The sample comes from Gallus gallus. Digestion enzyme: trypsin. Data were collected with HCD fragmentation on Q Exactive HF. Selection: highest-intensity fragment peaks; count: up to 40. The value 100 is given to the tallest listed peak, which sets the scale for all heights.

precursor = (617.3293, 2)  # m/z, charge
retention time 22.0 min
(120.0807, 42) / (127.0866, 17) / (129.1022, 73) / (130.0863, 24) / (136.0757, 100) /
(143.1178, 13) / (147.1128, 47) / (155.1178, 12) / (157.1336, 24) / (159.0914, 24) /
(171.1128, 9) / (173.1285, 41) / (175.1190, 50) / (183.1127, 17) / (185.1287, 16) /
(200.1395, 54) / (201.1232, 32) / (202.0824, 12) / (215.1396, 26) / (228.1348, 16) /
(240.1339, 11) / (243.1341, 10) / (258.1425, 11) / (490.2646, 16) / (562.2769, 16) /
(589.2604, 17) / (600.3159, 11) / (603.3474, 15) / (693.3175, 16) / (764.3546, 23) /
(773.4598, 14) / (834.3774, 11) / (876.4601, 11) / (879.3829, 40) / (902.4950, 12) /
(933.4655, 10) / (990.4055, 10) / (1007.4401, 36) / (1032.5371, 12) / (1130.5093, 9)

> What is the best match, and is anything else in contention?
ALM(ox)EGILTNQK (confidence 99%)

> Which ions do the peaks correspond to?
  147.1128 y1
  490.2646 y4
  603.3474 y5
  773.4598 y7
  902.4950 y8
  185.1287 b2
  129.1022 y1-H2O
  130.0863 y1-NH3
  258.1425 y2-NH3
  157.1336 a2

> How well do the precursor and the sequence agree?
Referenced to the computed m/z of 617.3290, the error is +0.5 ppm.